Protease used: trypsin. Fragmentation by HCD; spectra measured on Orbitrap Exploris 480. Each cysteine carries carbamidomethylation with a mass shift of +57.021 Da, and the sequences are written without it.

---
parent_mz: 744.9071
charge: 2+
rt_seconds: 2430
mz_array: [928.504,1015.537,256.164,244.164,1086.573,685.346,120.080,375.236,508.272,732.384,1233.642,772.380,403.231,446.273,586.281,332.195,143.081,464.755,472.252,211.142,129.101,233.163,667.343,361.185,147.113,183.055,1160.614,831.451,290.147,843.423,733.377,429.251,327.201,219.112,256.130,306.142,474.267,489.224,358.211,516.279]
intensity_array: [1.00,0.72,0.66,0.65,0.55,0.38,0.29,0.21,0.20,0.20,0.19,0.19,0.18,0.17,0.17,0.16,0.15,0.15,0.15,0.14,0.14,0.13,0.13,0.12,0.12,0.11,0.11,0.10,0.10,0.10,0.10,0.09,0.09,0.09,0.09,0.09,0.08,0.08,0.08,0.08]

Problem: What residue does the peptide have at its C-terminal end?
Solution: Lysine, i.e. K.

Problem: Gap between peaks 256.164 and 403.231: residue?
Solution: With a residue mass of 147.068, phenylalanine (F) matches the gap of 147.067.

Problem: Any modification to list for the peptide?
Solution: No, none.

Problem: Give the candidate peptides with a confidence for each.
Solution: AALFASPVGSSSAVPK 99%

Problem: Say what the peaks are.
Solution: y10 (928.50), y11 (1015.54), b3 (256.16), y2 (244.16), y12 (1086.57), immonium F (120.08), a4 (375.24), y11^2 (508.27), y8 (732.38), y13 (1233.64), b4 (403.23), a5 (446.27), int ALF (332.20), b2 (143.08), y10^2 (464.76), y1-H2O (129.10), y1 (147.11), y9 (831.45), int FA (219.11), int FAS (306.14), b5 (474.27)

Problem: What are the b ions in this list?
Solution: b2, b3, b4 and b5.

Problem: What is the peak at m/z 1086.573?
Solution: The peak at m/z 1086.573 is assigned to y12, which represents the last 12 residues (ASPVGSSSAVPK), charge 1+.

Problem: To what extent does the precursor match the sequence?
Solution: Calculated m/z 744.9065 implies an error of +0.8 ppm.

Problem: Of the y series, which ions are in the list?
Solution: y1, y2, y8, y9, y10, y11, y12 and y13.